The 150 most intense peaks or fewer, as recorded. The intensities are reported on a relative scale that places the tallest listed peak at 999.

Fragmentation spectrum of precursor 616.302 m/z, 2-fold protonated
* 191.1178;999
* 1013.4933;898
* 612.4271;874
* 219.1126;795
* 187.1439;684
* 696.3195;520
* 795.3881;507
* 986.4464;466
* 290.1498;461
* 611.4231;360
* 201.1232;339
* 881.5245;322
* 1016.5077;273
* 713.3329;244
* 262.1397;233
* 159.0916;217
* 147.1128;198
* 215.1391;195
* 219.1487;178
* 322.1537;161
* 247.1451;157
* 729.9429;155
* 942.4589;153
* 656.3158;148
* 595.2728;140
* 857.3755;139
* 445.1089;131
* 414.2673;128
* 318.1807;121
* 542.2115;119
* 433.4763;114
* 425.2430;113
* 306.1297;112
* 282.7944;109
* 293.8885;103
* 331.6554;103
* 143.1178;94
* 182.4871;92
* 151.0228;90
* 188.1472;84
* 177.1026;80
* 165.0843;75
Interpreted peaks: y1 = 147.11 | a2 = 191.12 | internal VT = 201.12 | b2 = 219.11 | internal FV-CO = 219.15 | internal FV = 247.15 | y2 = 262.14 | b3 = 290.15 | internal AFV = 318.18 | y5 = 595.27 | y6 = 696.32 | y7 = 795.39 | y8 = 942.46 | y9 = 1013.49
First choice: AFAFVTFADDK
Assignment confidence: 99%
Mods: none | Matched intensity: 50% | Bonds covered: 7 of 10 | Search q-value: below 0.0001 | Protein's organism: Mus musculus | Residues whose order the peaks leave open: A1-F2, F7-D9

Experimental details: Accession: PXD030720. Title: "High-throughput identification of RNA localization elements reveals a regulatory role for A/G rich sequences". Sample from Mus musculus. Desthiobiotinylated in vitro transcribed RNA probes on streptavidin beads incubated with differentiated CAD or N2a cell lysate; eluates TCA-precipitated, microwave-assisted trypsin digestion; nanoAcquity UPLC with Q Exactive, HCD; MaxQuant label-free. Conditions of this sample: material: RNA pull-down eluate from differentiated neuronal cell lysate; extract: desthiobiotinylated RNA affinity purification. Digestion: trypsin. The data come from Q Exactive HF. These are deconvoluted peaks, so an ion of higher charge, the precursor included, can appear at its 1+ m/z.